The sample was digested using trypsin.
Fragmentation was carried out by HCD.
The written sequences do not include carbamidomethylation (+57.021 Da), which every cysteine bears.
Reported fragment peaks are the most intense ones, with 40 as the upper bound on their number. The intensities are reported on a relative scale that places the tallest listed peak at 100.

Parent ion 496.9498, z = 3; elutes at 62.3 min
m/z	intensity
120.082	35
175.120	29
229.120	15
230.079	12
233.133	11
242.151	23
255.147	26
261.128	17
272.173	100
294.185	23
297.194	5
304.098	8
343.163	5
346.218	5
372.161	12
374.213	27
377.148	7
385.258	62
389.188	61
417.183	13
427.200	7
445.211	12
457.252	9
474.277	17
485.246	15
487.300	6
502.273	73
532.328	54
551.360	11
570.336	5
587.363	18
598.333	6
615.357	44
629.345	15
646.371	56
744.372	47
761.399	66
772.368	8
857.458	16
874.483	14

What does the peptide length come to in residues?
The peptide is 12 residues long.

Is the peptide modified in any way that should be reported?
Yes. On the peptide: oxidation on M3.

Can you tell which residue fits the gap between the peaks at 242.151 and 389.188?
gap=147.037; residue=methionine (M) with oxidation; residue mass=147.035

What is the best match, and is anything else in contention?
LQM(+15.99)LIIDNFIPR (99%)

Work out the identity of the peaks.
272.17  y2
502.27  b4
761.40  y6
385.26  y3
389.19  b3
646.37  y5
532.33  y4
744.37  y6-NH3
615.36  b5
120.08  Imm-F
175.12  y1
374.21  int. M(+15.99)LI
255.15  y2-NH3
242.15  b2
587.36  a5
261.13  int. M(+15.99)L
474.28  a4
857.46  y7-NH3
629.35  y5-NH3
229.12  int. ID
485.25  b4-NH3
874.48  y7
230.08  int. DN
372.16  b3-NH3
233.13  int. M(+15.99)L-CO
551.36  b5-CH4SO
377.15  int. DNF
487.30  int. M(+15.99)LII
598.33  b5-NH3
343.16  int. IDN

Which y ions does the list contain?
y1, y2, y3, y4, y5, y6 and y7.

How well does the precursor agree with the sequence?
Theoretical m/z = 496.9463, thus error = +7.1 ppm.

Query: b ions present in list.
b2, b3, b4 and b5.